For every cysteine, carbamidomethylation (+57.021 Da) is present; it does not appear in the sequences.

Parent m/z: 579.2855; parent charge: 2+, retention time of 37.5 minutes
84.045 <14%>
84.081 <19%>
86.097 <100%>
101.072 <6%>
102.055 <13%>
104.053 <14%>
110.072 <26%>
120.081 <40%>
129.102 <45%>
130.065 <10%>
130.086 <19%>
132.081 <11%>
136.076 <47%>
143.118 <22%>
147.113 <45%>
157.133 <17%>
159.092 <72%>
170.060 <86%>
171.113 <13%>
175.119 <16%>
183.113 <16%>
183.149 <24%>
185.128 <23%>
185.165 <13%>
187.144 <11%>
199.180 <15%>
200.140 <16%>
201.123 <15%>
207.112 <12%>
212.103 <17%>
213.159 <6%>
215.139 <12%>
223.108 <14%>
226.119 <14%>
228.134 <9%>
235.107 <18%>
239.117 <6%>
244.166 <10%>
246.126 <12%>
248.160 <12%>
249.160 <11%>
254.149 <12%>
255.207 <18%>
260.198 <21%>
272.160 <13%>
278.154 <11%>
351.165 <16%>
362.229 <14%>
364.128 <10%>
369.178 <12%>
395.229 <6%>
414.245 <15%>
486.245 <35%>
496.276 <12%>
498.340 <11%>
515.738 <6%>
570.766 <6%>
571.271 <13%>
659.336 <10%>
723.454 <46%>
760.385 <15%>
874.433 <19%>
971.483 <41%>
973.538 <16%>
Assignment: WPNTYTFTK (confidence 0.99)
Formula: C56H76N12O15 | Error: +1.0 ppm | Bonds covered: 8 of 8 | Residues the ladder does not order: none
Interpreted peaks:
147.113 y1
248.160 y2
395.229 y3
496.276 y4
659.336 y5
760.385 y6
874.433 y7
971.483 y8
486.245 y8²⁺
129.102 y1-H2O
130.086 y1-NH3
570.766 parent-NH3²⁺
84.081 immonium K-NH3
120.081 immonium F
136.076 immonium Y
159.092 immonium W

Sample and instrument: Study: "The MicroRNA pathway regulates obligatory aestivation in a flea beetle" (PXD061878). Species: Psylliodes chrysocephalus. Recorded for this sample: material: whole body, adult females (pool of 4). The protease here was trypsin. Setup: Q Exactive, HCD.